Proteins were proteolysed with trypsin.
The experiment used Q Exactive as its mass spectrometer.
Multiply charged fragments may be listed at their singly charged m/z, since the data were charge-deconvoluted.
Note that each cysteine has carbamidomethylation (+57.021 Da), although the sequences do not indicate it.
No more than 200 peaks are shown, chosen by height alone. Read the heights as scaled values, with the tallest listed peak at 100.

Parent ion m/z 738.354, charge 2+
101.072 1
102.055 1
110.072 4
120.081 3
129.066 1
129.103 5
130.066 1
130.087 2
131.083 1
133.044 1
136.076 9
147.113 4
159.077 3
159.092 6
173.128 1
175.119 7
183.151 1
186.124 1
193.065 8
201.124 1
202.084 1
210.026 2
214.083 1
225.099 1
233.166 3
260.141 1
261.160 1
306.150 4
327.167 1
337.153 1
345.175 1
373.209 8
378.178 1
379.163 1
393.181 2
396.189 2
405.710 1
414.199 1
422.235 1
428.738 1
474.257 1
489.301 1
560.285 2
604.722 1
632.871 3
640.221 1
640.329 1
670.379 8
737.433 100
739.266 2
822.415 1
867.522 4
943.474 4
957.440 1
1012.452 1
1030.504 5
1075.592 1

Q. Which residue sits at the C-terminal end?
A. Residue: lysine (K).

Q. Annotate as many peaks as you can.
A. 147.113 (y1 +K); 373.209 (y3 +PE); 474.257 (y4 +T); 670.379 (y6 +PV); 943.474 (y9 +SAD); 1030.504 (y10 +S); 159.077 (b2 +SA); 129.103 (y1-H2O); 130.087 (y1-NH3); 131.083 (a2); 102.055 (Imm-E); 159.092 (Imm-W)

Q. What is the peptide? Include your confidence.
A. SATWSSADPVTPEK (confident)

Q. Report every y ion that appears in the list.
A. y1, y3, y4, y6, y9 and y10.

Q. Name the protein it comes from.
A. MORN repeat (Tb03.26J7.480, Q580L5), residues 878 to 891.

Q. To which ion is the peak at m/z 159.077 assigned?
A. Ion: b2. m/z: 159.077. Corresponds to the first 2 residues (SA), charge 1+.